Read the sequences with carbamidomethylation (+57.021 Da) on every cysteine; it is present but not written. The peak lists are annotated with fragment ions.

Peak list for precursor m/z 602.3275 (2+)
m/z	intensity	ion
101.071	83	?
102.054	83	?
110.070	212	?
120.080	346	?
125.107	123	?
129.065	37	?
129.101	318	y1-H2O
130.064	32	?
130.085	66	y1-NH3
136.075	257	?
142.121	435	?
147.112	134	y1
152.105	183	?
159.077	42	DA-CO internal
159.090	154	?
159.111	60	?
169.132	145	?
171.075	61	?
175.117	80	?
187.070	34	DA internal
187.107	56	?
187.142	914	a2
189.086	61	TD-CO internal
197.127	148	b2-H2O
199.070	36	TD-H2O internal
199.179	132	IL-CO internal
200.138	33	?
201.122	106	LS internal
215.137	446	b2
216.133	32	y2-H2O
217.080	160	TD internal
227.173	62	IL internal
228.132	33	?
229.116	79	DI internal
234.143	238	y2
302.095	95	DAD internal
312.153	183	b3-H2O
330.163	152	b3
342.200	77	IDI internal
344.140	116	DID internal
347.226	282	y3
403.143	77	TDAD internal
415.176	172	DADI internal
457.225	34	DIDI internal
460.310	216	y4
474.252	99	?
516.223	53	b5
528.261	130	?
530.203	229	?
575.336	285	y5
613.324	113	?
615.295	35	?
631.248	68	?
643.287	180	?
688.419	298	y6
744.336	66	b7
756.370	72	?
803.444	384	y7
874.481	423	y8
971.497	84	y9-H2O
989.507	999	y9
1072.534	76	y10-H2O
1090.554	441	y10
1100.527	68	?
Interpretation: LTDADIDILSK
Est. probability: 99%
Competing matches: none found
Elemental formula: C52H90N12O20; Precursor mass error: +0.8 ppm; Explained intensity: 69%; Backbone bonds with an ion: 10 of 10; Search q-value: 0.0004; Taxon: Vibrio cholerae

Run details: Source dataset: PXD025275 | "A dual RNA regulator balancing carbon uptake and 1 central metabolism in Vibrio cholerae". Sample origin: Vibrio cholerae O1 biovar El Tor str. N16961. Conditions of this sample: material: cell lysate immunoprecipitate; genotype: wild type with empty vector control; treatment: anti-FLAG pull-down; medium: LB; time: mid-log phase. Digestion enzyme: trypsin. The measurements used Q Exactive Plus as the mass spectrometer and HCD for fragmentation.